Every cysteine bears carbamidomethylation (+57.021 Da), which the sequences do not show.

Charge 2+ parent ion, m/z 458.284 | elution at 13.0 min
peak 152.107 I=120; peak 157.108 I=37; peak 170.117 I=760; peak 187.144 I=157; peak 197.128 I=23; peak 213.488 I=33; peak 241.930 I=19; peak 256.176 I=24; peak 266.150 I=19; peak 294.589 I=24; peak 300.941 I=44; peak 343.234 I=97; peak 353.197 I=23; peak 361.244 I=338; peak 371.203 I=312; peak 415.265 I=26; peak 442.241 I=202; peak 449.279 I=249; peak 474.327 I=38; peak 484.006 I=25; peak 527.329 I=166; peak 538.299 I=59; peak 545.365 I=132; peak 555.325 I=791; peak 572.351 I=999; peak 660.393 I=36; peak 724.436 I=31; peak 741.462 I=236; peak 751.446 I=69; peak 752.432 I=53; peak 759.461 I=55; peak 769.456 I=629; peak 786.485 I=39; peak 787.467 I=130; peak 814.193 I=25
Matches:
- RVDALK[hydroxyisobutyryl]K - 45%
- RVDAIK[hydroxyisobutyryl]K - 45%
Measured neutral mass: 914.553 Da
What each peak is for the leading candidate: 555.33 is b5, 769.46 is b6, 361.24 is y2, 371.20 is b3, 449.28 is precursor-H2O^2, 741.46 is a6, 442.24 is b4, 527.33 is a5, 545.37 is y4, 343.23 is y2-H2O, 751.45 is b6-H2O, 538.30 is b5-NH3, 759.46 is y6, 752.43 is b6-NH3, 474.33 is y3, 660.39 is y5, 256.18 is b2, 353.20 is b3-H2O

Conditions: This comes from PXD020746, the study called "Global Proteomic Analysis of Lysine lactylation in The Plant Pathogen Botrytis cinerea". Protease used: trypsin. MS/MS on Q Exactive HF, fragmentation by HCD.